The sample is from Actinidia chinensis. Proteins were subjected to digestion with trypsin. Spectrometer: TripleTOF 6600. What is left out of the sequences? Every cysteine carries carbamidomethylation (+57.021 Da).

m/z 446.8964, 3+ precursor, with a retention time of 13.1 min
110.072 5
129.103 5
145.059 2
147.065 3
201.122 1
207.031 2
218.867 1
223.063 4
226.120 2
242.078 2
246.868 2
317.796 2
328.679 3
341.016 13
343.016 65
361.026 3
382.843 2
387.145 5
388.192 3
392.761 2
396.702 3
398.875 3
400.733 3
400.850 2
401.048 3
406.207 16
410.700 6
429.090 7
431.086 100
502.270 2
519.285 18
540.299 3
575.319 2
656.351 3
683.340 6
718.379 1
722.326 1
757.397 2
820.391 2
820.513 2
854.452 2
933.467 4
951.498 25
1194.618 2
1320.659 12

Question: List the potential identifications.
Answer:
#1 GSDKPPTHLGSSR [very high]

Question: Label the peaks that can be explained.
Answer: imm H at 110.072, b2 at 145.059, b3-H2O at 242.078, y6++ at 328.679, y4-H2O at 388.192, y11+++ at 398.875, y4 at 406.207, b8++ at 410.700, y5-NH3 at 502.270, y5 at 519.285, y10++ at 540.299, y6 at 656.351, b7 at 683.340, y7 at 757.397, b8 at 820.391, y8 at 854.452, b9 at 933.467, y9 at 951.498, y11 at 1194.618